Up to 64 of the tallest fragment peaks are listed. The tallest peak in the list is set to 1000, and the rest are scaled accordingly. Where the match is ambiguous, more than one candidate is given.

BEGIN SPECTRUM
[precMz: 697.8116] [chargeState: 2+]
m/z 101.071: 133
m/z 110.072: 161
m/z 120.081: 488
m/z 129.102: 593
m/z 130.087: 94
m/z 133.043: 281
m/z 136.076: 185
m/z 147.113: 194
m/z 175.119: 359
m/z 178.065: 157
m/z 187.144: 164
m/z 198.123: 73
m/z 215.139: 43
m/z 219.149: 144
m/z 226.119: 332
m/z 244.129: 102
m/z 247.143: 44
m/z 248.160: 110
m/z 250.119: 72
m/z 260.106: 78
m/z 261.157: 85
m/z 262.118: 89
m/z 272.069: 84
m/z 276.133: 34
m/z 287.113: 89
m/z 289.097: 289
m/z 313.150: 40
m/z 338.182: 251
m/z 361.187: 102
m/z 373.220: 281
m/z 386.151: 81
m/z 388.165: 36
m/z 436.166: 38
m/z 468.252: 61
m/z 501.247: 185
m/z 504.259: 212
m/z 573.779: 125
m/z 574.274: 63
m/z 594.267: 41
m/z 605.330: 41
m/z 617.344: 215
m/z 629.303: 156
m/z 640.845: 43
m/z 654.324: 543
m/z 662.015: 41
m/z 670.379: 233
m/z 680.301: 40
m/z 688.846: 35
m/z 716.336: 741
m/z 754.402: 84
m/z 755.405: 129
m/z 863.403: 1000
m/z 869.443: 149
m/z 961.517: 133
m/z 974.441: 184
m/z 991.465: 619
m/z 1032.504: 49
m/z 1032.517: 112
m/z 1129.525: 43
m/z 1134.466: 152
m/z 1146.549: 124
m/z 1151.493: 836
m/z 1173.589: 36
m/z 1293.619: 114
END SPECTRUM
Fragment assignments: {"y1+ +R": 175.119, "y2+ +Y": 338.182, "y3+ +Y": 501.247, "y4+ +Q": 629.303, "y5+ +S": 716.336, "y6+ +F": 863.403, "y7+ +Q": 991.465, "y8+ +C[Carbamidomethyl]": 1151.493, "b3+ +GSV": 244.129, "y7-NH3+": 974.441, "y8-NH3+": 1134.466, "b3-H2O+": 226.119, "b4-H2O+": 386.151, "internal VC[Carbamidomethyl]": 260.106, "internal QF": 276.133, "internal C[Carbamidomethyl]Q": 289.097, "internal VC[Carbamidomethyl]Q": 388.165, "internal C[Carbamidomethyl]QF": 436.166, "Q immonium": 101.071, "F immonium": 120.081, "C(cam) immonium": 133.043, "Y immonium": 136.076}
Leading candidate: GSVC[Carbamidomethyl]QFSQYYR
Estimated probability: 99%
Could also be: none in contention
Chemical formula: C61H87N17O19S | Calculated mass: 1393.6085 Da | Precursor error: +0.1 ppm | Bonds covered: 8 of 10 | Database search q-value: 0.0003 | From protein: Neurexin-4 (NEMVEDRAFT_v1g240263, A7RRW5) | Location: 440-450 | Organism: Nematostella vectensis | Stretches of unproven order: G1-V3

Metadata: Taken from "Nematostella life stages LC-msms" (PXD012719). Sample origin: Nematostella vectensis. The proteins were cleaved with trypsin. The experiment used Q Exactive as its mass spectrometer. Note that fragments of known charge are reported as if singly charged.